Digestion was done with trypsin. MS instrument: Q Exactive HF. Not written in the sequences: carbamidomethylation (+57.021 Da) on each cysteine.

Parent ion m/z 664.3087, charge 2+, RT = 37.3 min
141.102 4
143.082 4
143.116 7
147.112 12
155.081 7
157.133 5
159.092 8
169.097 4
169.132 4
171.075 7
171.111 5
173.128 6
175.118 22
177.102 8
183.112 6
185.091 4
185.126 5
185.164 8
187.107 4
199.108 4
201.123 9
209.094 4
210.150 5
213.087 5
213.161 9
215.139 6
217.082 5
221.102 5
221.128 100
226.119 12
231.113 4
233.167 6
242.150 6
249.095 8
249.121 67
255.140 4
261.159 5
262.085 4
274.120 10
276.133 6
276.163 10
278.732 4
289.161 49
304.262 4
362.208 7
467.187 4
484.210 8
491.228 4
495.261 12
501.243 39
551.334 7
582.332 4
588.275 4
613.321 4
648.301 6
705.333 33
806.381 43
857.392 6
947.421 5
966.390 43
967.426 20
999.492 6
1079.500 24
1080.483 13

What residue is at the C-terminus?
Arginine (R)

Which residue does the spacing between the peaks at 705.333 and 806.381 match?
The gap comes to 101.048. The residue that fits is threonine (T), residue mass 101.048.

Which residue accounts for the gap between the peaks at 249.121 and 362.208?
Gap: 113.087 | Match: leucine or isoleucine (L/I) | Residue mass: 113.084

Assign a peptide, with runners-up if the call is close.
TFLCTGFPDGGR [almost certain]

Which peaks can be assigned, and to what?
175.118: y1
185.091: internal PD-CO
213.087: internal PD
221.128: a2
231.113: b2-H2O
233.167: internal FL-CO
249.121: b2
261.159: internal FL
262.085: internal CT
274.120: internal LC
289.161: y3
362.208: b3
484.210: y5-NH3
501.243: y5
648.301: y6
705.333: y7
806.381: y8
1079.500: y10

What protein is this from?
Ovochymase-2 (OVCH2, Q7RTZ1), residues 222 to 233.

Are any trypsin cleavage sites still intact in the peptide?
No site was missed.